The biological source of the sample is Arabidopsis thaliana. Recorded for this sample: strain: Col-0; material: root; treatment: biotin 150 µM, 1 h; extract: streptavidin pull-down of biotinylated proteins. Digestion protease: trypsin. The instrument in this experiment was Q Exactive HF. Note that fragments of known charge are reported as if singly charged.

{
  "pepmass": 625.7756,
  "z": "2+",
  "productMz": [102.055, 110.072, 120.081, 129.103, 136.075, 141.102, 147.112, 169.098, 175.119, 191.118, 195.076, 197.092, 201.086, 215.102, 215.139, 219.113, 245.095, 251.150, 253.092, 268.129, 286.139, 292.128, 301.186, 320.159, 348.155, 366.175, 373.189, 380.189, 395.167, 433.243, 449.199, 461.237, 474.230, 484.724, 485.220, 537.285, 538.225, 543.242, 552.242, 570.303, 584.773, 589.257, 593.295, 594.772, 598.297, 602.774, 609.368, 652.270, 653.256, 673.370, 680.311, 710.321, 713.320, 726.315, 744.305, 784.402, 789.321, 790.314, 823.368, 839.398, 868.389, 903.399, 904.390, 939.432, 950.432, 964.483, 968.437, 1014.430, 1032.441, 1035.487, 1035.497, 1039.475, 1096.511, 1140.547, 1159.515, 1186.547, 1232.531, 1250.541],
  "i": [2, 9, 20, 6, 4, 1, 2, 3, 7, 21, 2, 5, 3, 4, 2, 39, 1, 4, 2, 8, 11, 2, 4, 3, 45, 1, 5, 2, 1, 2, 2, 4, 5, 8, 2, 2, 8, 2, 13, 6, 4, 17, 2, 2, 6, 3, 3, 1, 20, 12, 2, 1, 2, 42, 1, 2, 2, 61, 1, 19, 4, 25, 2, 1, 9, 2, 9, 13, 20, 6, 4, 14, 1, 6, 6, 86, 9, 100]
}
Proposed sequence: FAELHDTS[Formyl]M[Oxidation]R
Match confidence: 55%
Also possible: FAELHDT[Formyl]SM[Oxidation]R 35%
The doubt is over which residue is modified.
Observed mass: 1249.537 Da
Assignments (first sequence):
- 1250.541: prec
- 790.314: y6
- 348.155: b3
- 726.315: y6-CH4SO
- 219.113: b2
- 903.399: y7
- 191.118: a2
- 120.081: imm(F)
- 653.256: y5
- 1032.441: y8
- 839.398: y7-CH4SO
- 589.257: y5-CH4SO
- 1039.475: y9-CH4SO
- 1014.430: y8-H2O
- 552.242: y9++
- 110.072: imm(H)
- 968.437: y8-CH4SO
- 538.225: y4
- 175.119: y1
- 570.303: a5
- 598.297: b5
- 474.230: y4-CH4SO
- 461.237: b4
- 320.159: a3
- 543.242: y9-H2O++
- 102.055: imm(E)
- 713.320: b6
- 433.243: a4
- 380.189: internal ELH
- 366.175: internal LHD